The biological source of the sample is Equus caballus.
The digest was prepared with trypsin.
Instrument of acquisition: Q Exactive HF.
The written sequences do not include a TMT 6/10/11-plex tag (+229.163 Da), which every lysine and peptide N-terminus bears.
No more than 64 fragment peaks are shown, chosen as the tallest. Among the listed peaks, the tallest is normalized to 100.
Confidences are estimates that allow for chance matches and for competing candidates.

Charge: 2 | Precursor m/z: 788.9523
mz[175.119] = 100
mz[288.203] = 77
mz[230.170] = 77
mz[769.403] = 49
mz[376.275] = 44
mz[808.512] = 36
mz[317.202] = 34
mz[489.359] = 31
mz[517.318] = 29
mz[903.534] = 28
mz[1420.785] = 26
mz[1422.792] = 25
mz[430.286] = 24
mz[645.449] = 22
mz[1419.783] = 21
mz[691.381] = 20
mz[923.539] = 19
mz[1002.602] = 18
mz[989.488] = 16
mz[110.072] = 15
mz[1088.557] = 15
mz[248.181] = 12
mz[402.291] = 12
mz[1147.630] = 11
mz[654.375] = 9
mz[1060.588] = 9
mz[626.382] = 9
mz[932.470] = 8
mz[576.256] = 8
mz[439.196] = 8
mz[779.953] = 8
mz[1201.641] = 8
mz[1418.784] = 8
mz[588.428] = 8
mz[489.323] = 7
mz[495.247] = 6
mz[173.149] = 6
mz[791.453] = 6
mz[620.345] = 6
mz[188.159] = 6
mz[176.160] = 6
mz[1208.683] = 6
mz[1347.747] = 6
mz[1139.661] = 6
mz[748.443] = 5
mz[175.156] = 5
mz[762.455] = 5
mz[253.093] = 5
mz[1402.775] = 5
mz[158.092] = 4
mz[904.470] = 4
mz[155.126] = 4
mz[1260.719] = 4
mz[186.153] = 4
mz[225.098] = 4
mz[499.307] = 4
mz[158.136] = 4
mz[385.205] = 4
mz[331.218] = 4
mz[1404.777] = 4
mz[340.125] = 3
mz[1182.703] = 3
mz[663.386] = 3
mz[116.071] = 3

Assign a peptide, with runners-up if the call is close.
* SLSHDYGVLK, 0.99

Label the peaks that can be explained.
[(110.07, "Imm-H"), (225.10, "int(SH)"), (230.17, "tag ion"), (253.09, "int(HD)"), (317.20, "b1"), (340.13, "int(SHD)"), (376.28, "y1"), (385.21, "b5++"), (402.29, "a2"), (430.29, "b2"), (489.32, "a3"), (489.36, "y2"), (495.25, "b7++"), (499.31, "b3-H2O"), (517.32, "b3"), (588.43, "y3"), (626.38, "a4"), (645.45, "y4"), (654.38, "b4"), (769.40, "b5"), (779.95, "precursor-H2O++"), (808.51, "y5"), (904.47, "a6"), (923.54, "y6"), (932.47, "b6"), (989.49, "b7"), (1088.56, "b8"), (1147.63, "y8"), (1201.64, "b9"), (1260.72, "y9")]

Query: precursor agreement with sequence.
The expected m/z is 788.9586, making the error -8.0 ppm.

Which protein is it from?
Peroxiredoxin-2 (PRDX2, F7BFT1), residues 110 to 119.

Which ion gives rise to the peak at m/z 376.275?
m/z 376.275 = y1; the last residue (K), charge 1+.

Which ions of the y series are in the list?
y1, y2, y3, y4, y5, y6, y8 and y9.